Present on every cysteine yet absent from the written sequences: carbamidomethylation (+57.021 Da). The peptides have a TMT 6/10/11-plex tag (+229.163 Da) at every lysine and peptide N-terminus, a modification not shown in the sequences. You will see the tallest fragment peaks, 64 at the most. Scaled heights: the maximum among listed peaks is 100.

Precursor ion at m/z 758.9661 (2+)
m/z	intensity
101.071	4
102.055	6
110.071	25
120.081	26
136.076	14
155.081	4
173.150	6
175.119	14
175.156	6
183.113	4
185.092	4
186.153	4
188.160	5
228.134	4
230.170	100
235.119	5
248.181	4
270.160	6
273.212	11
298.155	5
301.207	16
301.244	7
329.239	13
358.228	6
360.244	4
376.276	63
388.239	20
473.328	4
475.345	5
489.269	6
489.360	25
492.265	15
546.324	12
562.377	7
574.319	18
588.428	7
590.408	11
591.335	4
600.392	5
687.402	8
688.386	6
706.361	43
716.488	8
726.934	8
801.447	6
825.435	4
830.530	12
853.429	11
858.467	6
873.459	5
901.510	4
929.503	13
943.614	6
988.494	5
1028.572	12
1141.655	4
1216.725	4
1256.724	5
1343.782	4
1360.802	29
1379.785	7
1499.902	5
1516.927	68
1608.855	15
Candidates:
* ASWINGAVIK (very high, 99%)
Molecular formula: C65[13C]8H119N15[15N]2O17 | Intensity explained: 54% | Cleavage: one end was not made by the enzyme
Peak assignments:
230.17: whole tag
1516.93: prec
376.28: y1
489.36: y2
388.24: b2
574.32: b3
301.21: b1
929.50: b7
830.53: y6
1028.57: b8
546.32: a3
273.21: a1
687.40: b4
716.49: y5
588.43: y3
801.45: b5
943.61: y7
858.47: b6
1216.73: y9
360.24: a2
1141.66: b9
228.13: int GAV
901.51: a7

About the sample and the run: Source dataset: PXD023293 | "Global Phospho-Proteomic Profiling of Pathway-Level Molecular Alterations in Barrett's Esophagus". Taxon: Homo sapiens. Sample details: material: esophageal biopsy; multiplexed: Barrett's esophagus, paired adjacent normal and non-Barrett's control biopsies. Proteins were digested with trypsin. Instrument for these spectra: Q Exactive HF-X. Fragment m/z values are singly charged equivalents where a charge could be assigned, and as recorded otherwise.